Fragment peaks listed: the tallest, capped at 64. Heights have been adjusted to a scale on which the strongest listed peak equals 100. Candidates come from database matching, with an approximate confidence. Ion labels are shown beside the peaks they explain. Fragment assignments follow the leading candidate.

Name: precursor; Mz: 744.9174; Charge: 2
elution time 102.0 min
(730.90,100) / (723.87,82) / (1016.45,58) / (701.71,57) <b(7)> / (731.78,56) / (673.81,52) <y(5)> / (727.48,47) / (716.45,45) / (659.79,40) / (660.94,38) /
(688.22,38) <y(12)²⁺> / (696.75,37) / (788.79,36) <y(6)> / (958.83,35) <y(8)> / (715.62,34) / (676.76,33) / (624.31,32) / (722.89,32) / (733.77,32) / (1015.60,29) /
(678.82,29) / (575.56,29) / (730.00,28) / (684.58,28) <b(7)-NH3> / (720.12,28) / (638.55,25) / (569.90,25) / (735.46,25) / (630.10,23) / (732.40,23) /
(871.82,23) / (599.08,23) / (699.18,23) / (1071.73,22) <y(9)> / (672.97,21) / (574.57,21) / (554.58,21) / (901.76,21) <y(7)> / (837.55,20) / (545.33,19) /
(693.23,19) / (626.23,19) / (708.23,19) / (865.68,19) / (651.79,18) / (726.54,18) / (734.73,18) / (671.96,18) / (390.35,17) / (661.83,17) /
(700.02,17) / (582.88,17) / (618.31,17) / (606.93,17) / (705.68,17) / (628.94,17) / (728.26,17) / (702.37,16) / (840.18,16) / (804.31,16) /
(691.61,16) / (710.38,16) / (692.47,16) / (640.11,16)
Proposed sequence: NFGVLGLDLWQVK (prob. 65%); else another sequence or form (prob. 35%)

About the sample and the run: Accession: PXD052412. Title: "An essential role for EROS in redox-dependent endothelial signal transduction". The specimen is from Homo sapiens. Recorded for this sample: strain: HUVEC; material: cells. Digestion of the proteins employed trypsin. Instrument: LTQ Orbitrap Elite; fragmentation: CID. Fragment m/z values are accurate only to about 0.5.